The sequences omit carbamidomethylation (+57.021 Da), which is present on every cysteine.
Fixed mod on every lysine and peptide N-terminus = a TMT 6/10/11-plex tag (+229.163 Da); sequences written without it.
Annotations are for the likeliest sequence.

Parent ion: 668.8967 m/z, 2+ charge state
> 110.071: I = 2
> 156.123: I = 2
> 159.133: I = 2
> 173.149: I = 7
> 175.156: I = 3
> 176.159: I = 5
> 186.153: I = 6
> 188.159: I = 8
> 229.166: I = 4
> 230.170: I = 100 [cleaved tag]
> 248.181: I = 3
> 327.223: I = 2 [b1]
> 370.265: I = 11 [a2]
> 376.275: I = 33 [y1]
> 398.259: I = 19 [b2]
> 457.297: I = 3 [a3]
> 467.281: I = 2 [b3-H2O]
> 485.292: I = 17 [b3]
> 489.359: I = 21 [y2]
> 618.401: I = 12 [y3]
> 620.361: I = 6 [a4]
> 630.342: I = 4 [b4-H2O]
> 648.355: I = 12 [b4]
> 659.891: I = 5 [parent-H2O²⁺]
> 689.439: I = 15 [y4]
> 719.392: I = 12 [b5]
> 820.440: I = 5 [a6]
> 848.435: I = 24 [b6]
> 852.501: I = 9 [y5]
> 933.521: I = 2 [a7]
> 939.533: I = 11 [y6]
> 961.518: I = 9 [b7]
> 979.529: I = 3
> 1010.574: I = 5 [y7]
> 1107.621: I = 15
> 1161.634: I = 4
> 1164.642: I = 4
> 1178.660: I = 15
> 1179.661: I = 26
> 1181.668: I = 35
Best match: PASYAEIK, probability 0.99
Formula: C56[13C]8H103N11[15N]2O17; Calculated mass: 1335.7804 Da; Precursor mass error: -1.2 ppm; Intensity explained: 70%; Bond coverage: 7 of 7; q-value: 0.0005; Precursor neutral mass: 1335.779 Da; Residues whose order the peaks leave open: none

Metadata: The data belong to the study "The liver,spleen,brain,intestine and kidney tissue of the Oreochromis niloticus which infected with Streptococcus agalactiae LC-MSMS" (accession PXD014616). Origin (species): Oreochromis niloticus niloticus. Tissue lysis in urea/SDS, reduction, alkylation, trypsin digestion, TMT labelling, pooling, high-pH reversed-phase fractionation, then nanoLC C18 with Q Exactive MS/MS (m/z 350-1300). Protease for the digest: trypsin. MS/MS on Q Exactive, fragmentation by HCD.